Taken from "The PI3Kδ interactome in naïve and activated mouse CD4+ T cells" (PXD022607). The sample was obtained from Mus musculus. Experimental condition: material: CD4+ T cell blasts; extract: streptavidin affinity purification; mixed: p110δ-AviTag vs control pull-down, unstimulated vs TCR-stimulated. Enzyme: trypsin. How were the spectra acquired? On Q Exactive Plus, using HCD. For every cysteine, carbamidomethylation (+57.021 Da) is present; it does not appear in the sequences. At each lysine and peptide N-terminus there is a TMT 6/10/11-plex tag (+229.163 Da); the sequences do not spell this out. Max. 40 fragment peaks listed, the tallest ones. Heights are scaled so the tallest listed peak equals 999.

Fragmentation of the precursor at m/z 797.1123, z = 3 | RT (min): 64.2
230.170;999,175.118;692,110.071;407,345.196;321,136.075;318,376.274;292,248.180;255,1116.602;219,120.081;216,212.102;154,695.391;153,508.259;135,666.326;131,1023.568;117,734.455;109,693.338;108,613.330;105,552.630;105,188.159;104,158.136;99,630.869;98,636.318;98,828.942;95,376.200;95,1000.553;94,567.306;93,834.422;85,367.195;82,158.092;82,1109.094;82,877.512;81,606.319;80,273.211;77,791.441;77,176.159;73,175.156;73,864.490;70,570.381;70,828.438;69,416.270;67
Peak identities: y1 +R at 175.118 | y6 at 734.455 | y8 +HE at 1000.553 | y13²⁺ at 877.512 | b1 +D at 345.196 | b2 +Y at 508.259 | b3 +Q at 636.318 | b4 +G at 693.338 | b7²⁺ +PLK at 630.869 | b8²⁺ +E at 695.391 | b10²⁺ +HE at 828.438 | y1-NH3 at 158.092 | parent-NH3³⁺ at 791.441 | imm. H at 110.071 | imm. F at 120.081 | imm. Y at 136.075 | tag ion at 230.170 | b10²⁺ iso1 at 828.942
Call: DYQGPLKEHEVTIFVR (firm)
Formula: C104[13C]8H175N25[15N]2O30
Mass error: -2.4 ppm
Intensity explained: 62%
Bond coverage: 8 of 15
Protein: ATP-citrate synthase (Acly, Q91V92)
Position in protein: 363-378
Species: Mus musculus
Precursor neutral mass: 2388.315 Da